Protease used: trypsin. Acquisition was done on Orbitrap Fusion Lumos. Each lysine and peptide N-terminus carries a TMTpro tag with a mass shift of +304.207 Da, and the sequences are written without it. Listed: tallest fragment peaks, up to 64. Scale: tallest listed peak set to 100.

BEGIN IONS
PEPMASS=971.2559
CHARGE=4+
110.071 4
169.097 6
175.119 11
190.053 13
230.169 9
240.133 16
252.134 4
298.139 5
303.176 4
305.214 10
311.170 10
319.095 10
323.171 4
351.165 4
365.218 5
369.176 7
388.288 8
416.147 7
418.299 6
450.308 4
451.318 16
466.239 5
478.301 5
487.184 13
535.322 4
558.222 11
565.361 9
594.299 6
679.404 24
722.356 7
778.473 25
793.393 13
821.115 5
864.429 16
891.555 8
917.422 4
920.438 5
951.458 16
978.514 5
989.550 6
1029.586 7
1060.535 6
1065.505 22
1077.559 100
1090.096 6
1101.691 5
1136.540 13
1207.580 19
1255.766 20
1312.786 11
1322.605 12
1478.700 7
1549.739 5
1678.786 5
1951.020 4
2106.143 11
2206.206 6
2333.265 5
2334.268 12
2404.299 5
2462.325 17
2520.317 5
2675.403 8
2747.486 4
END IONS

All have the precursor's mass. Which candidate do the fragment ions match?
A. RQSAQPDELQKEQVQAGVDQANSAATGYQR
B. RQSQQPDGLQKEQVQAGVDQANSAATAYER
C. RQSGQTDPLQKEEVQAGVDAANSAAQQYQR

Select C (RQSGQTDPLQKEEVQAGVDAANSAAQQYQR). In terms of matched b and y ions, the counts are 3 for A, 2 for B and 20 for C.

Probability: 0.99
Fragment annotation:
y1+ 175.119
y2+ 303.176
cleaved tag 305.214
y3+ 466.239
y4+ 594.299
y5+ 722.356
y6+ 793.393
b17+++ 821.115
y7+ 864.429
y8+ 951.458
int(PLQKEE) 1029.586
b7-NH3+ 1060.535
y9+ 1065.505
b7+ 1077.559
y10+ 1136.540
y11+ 1207.580
y12+ 1322.605
y14+ 1478.700
y15+ 1549.739
b13+ 2106.143
b15+ 2333.265
b15+ isotope 2334.268
b16+ 2404.299
b19+ 2675.403